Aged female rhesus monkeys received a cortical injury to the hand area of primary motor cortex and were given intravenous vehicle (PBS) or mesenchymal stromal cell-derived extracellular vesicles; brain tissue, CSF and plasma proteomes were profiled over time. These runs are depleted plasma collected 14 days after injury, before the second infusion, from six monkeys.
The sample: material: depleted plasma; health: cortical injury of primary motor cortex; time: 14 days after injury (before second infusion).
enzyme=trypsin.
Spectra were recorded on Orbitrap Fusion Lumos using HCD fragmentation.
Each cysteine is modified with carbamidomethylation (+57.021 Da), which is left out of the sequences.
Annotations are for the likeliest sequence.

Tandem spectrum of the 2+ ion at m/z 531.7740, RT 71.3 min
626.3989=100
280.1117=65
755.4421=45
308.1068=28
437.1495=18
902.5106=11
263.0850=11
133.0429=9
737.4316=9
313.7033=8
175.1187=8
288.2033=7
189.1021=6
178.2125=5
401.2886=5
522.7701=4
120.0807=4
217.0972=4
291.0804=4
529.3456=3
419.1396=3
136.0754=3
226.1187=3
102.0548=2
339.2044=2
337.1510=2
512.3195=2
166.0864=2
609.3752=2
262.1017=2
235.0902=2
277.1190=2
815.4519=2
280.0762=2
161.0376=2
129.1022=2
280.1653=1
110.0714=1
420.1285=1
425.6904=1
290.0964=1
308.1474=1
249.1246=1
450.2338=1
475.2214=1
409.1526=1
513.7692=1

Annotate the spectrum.
626.3989 (y5); 280.1117 (a2); 755.4421 (y6); 308.1068 (b2); 437.1495 (b3); 902.5106 (y7); 133.0429 (a1); 737.4316 (y6-H2O); 313.7033 (y5^2); 175.1187 (y1); 288.2033 (y2); 401.2886 (y3); 522.7701 (p-H2O^2); 120.0807 (imm(F)); 529.3456 (y4); 419.1396 (b3-H2O); 226.1187 (internal-PQ); 102.0548 (imm(E)); 339.2044 (internal-PQL); 512.3195 (y4-NH3); 609.3752 (y5-NH3); 277.1190 (internal-FE); 290.0964 (b2-H2O); 249.1246 (internal-FE-CO); 409.1526 (a3)

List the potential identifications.
CFEPQLLR (0.99)

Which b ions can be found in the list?
b2 and b3.